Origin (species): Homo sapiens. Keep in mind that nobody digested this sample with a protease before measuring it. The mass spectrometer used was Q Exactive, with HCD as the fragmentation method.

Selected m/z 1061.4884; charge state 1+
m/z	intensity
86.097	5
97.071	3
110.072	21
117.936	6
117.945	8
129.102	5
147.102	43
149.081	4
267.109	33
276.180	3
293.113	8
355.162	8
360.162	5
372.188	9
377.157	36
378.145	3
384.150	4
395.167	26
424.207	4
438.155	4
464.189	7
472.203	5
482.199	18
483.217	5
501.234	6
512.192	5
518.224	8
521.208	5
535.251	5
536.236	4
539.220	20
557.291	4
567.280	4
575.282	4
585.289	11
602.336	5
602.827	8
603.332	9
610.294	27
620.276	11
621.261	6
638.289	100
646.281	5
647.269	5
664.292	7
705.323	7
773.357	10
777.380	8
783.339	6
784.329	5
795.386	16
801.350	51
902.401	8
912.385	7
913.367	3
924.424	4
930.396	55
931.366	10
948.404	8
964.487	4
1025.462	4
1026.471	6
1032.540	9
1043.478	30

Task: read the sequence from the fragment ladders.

The precursor ion at m/z 1061.4884 carries charge 1+, so its neutral mass is 1060.481 Da.

y series | from C-terminus | start H2O + H+ (19.018):
y? 424.207: +405.189 = unidentified residues
y? 795.386: +371.179 = unidentified residues
y? 924.424: +129.038 = E
Last y ion to whole peptide (MH+): 137.06 = H

The b ladder begins at 1.007 (a proton) and is read from the N-terminus:
b2 267.109: +266.102 = a gap that may be E + H (this step gives no order)
b3 395.167: +128.058 = Q
b4 482.199: +87.032 = S
b5 539.220: +57.021 = G
b6 638.289: +99.069 = V
b7 801.350: +163.061 = Y
b8 930.396: +129.046 = E
Between the last b ion and the whole peptide (MH+ - H2O): 113.08 = L/I

For the matched peptide, HEQSGVYEL, the calculated mass is 1060.483 Da. The steps do not tell L from I, so the letters chosen there are not shown by the ladders.

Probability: 99%
Marked peaks:
424.207,y3 +YEL
795.386,y7
924.424,y8 +E
267.109,b2 +HE
395.167,b3 +Q
482.199,b4 +S
539.220,b5 +G
638.289,b6 +V
801.350,b7 +Y
930.396,b8 +E
777.380,y7-H2O
464.189,b4-H2O
521.208,b5-H2O
620.276,b6-H2O
621.261,b6-NH3
783.339,b7-H2O
784.329,b7-NH3
912.385,b8-H2O
913.367,b8-NH3
610.294,a6
773.357,a7
902.401,a8
1043.478,precursor-H2O
293.113,internal-YE
372.188,internal-QSGV
86.097,imm(L/I)
110.072,imm(H)